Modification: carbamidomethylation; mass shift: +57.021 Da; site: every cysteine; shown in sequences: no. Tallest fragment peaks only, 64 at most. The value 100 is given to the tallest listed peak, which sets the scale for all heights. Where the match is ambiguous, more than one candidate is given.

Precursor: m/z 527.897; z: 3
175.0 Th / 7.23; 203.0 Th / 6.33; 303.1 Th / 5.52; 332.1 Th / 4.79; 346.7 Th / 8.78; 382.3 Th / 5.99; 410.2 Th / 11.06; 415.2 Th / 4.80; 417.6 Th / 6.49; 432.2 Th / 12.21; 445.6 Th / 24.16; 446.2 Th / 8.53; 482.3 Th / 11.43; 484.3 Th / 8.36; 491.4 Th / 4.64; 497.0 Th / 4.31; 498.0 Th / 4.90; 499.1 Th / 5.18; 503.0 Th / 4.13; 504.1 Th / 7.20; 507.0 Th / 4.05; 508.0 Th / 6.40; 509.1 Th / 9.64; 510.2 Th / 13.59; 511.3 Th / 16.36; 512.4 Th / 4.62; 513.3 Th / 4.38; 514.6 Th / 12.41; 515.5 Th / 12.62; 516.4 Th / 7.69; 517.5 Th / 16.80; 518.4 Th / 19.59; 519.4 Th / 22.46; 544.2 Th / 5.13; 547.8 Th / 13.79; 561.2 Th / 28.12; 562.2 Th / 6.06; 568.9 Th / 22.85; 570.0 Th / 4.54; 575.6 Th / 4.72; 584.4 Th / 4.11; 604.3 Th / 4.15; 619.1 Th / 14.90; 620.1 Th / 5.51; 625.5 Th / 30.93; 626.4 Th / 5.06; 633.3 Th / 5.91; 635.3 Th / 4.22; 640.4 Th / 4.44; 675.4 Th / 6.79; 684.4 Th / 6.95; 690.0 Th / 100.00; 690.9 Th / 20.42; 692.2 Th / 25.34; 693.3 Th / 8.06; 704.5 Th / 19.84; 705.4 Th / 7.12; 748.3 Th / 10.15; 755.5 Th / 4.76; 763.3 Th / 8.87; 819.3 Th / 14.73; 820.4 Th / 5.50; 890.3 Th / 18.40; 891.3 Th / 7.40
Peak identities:
175.0 y1
303.1 y2
432.2 y3
561.2 y4
692.2 y5
346.7 y5^2
763.3 y6
482.3 y8^2
584.4 y10^2
684.4 y12^2
748.3 b7
819.3 b8
410.2 b8^2
890.3 b9
445.6 b9^2
511.3 b10^2
640.4 b12^2
704.5 b13^2
544.2 y4-NH3
562.2 y4 13C
693.3 y5 13C
820.4 b8 13C
891.3 b9 13C
Call: VDEAGFEAAMEEQR (0.99)
Formula: C65H100N18O26S | Calculated monoisotopic mass: 1580.6777 Da

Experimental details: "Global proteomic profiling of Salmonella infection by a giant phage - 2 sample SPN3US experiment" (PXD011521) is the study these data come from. Protease: trypsin. The data come from LTQ Orbitrap Velos. Expect fragment mass errors of up to 0.5 m/z.